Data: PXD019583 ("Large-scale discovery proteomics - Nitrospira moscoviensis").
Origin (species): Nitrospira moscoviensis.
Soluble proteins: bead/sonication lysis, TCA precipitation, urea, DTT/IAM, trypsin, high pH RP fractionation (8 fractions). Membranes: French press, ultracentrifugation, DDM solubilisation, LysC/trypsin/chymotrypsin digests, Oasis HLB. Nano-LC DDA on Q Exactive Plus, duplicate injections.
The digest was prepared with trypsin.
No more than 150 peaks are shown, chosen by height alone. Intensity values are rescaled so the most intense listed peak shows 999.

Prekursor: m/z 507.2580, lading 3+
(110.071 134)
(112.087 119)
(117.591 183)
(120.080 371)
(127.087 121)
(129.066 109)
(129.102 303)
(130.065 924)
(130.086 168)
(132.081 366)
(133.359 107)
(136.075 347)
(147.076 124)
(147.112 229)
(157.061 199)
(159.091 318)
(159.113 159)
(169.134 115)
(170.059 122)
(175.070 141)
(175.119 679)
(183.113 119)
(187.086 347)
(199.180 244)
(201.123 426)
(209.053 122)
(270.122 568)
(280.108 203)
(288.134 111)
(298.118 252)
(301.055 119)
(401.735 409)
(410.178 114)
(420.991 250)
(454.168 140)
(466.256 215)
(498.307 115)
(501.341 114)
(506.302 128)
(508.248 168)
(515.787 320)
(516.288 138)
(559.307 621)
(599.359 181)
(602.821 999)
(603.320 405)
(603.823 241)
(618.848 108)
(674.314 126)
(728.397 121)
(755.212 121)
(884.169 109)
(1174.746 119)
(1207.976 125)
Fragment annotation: 175.119 is y1 | 401.735 is y6(2+) | 466.256 is y7(2+) | 515.787 is y8(2+) | 559.307 is y9(2+) | 602.821 is y10(2+) | 498.307 is y4-NH3 | 599.359 is y5-NH3 | 298.118 is b2-H2O | 288.134 is a2 | 112.087 is R-NH3 immonium | 159.091 is W immonium | 516.288 is y8(2+) isotope | 603.320 is y10(2+) isotope | 603.823 is y10(2+) 2nd isotope
Hits: {"EWSSVEWTAIRR": 0.99}
Modifications: none | Elemental formula: C68H102N20O20 | Matched intensity: 39% | Bonds covered: 6 of 11 | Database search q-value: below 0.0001 | Neutral mass: 1518.752 Da | Residues whose order the peaks leave open: E1-W2, W7-R11